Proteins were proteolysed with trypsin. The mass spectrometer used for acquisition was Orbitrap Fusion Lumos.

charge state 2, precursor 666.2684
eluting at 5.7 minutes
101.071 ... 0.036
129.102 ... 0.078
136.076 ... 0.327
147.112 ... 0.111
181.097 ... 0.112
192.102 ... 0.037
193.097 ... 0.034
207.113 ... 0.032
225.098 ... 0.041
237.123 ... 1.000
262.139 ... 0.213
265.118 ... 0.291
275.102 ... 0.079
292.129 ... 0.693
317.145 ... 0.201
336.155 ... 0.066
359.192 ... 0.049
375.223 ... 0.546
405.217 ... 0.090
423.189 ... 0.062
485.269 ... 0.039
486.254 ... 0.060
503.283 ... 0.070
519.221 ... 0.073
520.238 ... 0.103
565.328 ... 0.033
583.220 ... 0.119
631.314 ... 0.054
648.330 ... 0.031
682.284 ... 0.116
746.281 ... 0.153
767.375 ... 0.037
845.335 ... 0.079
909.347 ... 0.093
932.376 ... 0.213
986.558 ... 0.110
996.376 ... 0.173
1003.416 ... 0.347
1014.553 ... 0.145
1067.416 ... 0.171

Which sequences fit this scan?
TYASYYC[+57.0215]M[+15.9949]EK
Estimated probability: 99%

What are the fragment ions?
* 147.112 = y1
* 583.220 = y4
* 746.281 = y5
* 996.376 = y7
* 1067.416 = y8
* 265.118 = b2
* 336.155 = b3
* 423.189 = b4
* 909.347 = b7
* 129.102 = y1-H2O
* 359.192 = y3-CH4SO
* 519.221 = y4-CH4SO
* 682.284 = y5-CH4SO
* 932.376 = y7-CH4SO
* 1003.416 = y8-CH4SO
* 237.123 = a2
* 136.076 = imm. Y

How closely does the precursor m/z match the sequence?
The m/z should be 666.2678 in theory, so the error is +1.0 ppm.

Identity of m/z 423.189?
You are looking at b4 at m/z 423.189, which corresponds to the first 4 residues (TYAS), charge 1+.

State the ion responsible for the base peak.
The annotation at m/z 237.123 is a2, which stands for the first 2 residues (TY), charge 1+, minus CO.